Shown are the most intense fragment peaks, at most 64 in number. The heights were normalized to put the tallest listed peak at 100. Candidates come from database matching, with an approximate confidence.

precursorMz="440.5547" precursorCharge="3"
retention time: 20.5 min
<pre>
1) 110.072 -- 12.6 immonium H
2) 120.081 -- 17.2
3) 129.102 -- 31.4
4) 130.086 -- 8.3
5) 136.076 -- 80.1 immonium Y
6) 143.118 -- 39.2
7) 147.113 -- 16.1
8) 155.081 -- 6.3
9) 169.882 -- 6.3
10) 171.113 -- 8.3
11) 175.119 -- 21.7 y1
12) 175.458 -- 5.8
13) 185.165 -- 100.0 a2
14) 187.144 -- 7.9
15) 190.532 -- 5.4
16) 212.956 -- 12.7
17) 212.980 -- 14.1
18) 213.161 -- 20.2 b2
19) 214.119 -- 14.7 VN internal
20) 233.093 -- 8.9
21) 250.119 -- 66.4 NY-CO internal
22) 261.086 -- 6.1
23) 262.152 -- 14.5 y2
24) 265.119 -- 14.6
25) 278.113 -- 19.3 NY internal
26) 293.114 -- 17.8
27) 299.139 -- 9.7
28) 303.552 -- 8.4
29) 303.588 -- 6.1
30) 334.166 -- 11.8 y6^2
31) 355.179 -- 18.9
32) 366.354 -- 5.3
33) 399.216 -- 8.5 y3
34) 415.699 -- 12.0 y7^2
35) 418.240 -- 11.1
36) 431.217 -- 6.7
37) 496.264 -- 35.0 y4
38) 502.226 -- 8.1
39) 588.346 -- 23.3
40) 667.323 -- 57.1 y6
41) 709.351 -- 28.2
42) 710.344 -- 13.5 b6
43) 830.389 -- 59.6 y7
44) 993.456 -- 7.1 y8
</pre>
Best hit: LVNYYGNPHSR
Certainty: high
Calculated monoisotopic mass: 1318.6418 Da; Precursor mass error: +0.3 ppm; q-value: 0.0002; Protein's organism: Bos taurus; Neutral mass: 1318.642 Da; Cleavage: one end was not made by the enzyme; Order not fixed by the main ion series: L1-V2

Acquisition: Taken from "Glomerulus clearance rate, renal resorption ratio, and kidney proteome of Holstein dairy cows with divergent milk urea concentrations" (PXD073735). Organism of origin: Bos taurus. Experimental condition: strain: German Holstein; material: kidney cortex and medulla; medium: total mixed ration, 15% crude protein. Digest: trypsin. Run on Q Exactive HF.